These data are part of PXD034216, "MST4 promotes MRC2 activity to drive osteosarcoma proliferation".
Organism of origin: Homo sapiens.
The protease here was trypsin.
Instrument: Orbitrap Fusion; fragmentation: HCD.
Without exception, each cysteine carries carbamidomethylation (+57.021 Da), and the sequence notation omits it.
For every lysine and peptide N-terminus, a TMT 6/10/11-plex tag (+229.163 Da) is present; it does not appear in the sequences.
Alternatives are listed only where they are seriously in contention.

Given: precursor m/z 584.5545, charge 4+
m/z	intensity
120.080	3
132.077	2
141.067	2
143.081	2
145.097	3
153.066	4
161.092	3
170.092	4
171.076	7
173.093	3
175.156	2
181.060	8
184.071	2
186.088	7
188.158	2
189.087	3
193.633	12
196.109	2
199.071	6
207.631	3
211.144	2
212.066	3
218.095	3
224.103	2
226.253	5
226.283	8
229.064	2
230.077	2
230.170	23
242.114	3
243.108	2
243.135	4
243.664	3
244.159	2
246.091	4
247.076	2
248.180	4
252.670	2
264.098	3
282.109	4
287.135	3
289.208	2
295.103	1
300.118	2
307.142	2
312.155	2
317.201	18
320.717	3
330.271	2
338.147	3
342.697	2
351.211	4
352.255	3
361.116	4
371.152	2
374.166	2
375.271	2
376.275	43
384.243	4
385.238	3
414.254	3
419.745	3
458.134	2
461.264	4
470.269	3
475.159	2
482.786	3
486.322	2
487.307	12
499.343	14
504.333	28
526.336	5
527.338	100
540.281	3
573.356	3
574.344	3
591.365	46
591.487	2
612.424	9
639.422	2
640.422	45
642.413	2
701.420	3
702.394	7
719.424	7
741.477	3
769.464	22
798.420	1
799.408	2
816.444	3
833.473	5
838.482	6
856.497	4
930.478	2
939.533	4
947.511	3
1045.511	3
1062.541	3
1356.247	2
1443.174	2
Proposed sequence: SPLIESTANMDNNQSQK
ID confidence: 99%
Other candidates: -
Elemental formula: C91[13C]8H165N25[15N]2O35S; Calculated monoisotopic mass: 2334.1891 Da; Error: -0.1 ppm; Explained intensity: 76%; Cleavages seen: 13 of 16; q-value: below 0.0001; Protein: Protein phosphatase 1 regulatory subunit 12A (PPP1R12A, O14974); Protein's organism: Homo sapiens; Observed mass: 2334.189 Da; Order not fixed by the main ion series: T7-M10
Peak labels: [(376.275, "y1"), (504.333, "y2"), (252.670, "y2++"), (591.365, "y3"), (719.424, "y4"), (833.473, "y5"), (947.511, "y6"), (1062.541, "y7"), (317.201, "b1"), (414.254, "b2"), (527.338, "b3"), (640.422, "b4"), (769.464, "b5"), (856.497, "b6"), (486.322, "y2-H2O"), (487.307, "y2-NH3"), (244.159, "y2-NH3++"), (573.356, "y3-H2O"), (574.344, "y3-NH3"), (701.420, "y4-H2O"), (702.394, "y4-NH3"), (351.211, "y4-H2O++"), (816.444, "y5-NH3"), (930.478, "y6-NH3"), (1045.511, "y7-NH3"), (838.482, "b6-H2O"), (939.533, "b7-H2O"), (289.208, "a1"), (499.343, "a3"), (612.424, "a4"), (145.097, "int TA-CO"), (161.092, "int ST-CO"), (171.076, "int ST-H2O"), (173.093, "int TA"), (186.088, "int AN"), (189.087, "int ST"), (211.144, "int PL"), (218.095, "int NM-CO"), (230.077, "int DN"), (243.108, "int NQ"), (243.135, "int IE"), (246.091, "int NM"), (247.076, "int MD"), (287.135, "int TAN"), (361.116, "int NMD"), (374.166, "int STAN"), (475.159, "int NMDN"), (230.170, "tag ion")]